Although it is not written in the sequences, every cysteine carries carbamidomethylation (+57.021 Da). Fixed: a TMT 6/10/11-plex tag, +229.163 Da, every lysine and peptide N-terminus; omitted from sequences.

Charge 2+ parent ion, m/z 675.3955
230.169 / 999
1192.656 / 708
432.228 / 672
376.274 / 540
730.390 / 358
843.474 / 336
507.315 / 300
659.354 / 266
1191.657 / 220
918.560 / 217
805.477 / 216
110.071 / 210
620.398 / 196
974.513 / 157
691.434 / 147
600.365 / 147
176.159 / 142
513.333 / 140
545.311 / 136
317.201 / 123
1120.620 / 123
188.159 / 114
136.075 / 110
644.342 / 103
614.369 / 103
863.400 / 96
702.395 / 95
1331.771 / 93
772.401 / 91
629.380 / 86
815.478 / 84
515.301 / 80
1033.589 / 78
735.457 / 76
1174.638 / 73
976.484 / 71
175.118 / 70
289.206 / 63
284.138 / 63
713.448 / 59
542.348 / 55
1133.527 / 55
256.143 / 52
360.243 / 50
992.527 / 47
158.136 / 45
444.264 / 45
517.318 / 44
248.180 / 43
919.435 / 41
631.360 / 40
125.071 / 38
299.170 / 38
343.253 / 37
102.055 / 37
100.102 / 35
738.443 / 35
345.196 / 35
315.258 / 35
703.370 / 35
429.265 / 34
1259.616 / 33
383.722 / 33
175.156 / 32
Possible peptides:
- SDINALMK, 0.99
Elemental formula: C53[13C]8H106N12[15N]2O17S
Backbone bonds with an ion: 7 of 7
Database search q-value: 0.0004
Order taken from the database: none
Peak assignments: 230.17 (whole tag), 432.23 (b2), 376.27 (y1), 730.39 (b5), 843.47 (b6), 507.32 (y2), 659.35 (b4), 918.56 (y6), 805.48 (y5), 620.40 (y3), 974.51 (b7), 691.43 (y4), 545.31 (b3), 317.20 (b1), 702.40 (a5), 815.48 (a6), 1033.59 (y7), 289.21 (a1), 517.32 (a3), 631.36 (a4), 299.17 (int INA)

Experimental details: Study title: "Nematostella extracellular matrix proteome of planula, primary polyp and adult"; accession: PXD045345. Sample from Nematostella vectensis. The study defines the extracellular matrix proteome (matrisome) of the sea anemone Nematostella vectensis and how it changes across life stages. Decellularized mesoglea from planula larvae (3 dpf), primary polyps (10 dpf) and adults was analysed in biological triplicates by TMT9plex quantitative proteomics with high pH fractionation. Sample details: material: decellularized mesoglea (extracellular matrix). The protease used was trypsin. Source instrument: Q Exactive.